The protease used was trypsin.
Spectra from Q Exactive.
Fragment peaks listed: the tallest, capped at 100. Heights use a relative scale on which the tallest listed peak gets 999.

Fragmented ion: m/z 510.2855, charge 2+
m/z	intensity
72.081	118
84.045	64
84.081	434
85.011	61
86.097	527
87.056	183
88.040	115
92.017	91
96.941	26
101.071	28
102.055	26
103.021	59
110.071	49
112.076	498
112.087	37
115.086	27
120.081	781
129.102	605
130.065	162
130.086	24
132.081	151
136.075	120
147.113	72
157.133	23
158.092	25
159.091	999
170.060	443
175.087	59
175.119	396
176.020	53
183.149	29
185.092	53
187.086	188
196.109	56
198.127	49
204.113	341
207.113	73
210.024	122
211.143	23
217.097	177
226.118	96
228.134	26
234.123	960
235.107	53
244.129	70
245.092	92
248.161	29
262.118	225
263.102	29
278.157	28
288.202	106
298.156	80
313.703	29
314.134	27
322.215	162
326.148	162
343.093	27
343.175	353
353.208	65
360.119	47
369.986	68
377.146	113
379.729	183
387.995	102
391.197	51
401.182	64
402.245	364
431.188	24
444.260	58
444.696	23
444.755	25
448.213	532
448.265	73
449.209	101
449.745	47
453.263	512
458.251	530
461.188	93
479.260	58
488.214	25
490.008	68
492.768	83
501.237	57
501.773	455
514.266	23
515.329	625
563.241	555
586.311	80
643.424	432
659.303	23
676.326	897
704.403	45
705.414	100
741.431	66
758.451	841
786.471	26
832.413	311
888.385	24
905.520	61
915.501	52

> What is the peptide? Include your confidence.
NFDKLNIR
Certainty: 99%

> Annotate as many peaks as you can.
a2 234.123; y6 758.451; F immonium 120.081; y4 515.329; L/I immonium 86.097; y7++ 453.263; parent-NH3++ 501.773; K-NH3 immonium 84.081; y5 643.424; y1 175.119; y3 402.245; b2 262.118; y6++ 379.729; a1 87.056; y5++ 322.215; D immonium 88.040; b3 377.146; y2 288.202; b2-NH3 245.092; int(DK) 244.129; y6-NH3 741.431; y7 905.520; y7-H2O++ 444.260; int(FD-CO) 235.107; int(FDK) 391.197; b3-NH3 360.119; R-NH3 immonium 112.087; int(FD) 263.102; y5-NH3++ 313.703; int(LN) 228.134; y7-NH3++ 444.755; b4-NH3 488.214; y1-NH3 158.092

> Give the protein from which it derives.
H/ACA ribonucleoprotein complex subunit 4 (Nop60B, O44081), residues 56 to 63; it is shared, with other genes numbering 1.

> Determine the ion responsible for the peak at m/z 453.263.
m/z 453.263 is due to y7++, that is, the last 7 residues (FDKLNIR), charge 2+.

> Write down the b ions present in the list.
b2 and b3.

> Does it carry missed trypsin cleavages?
Yes, 1: after K4.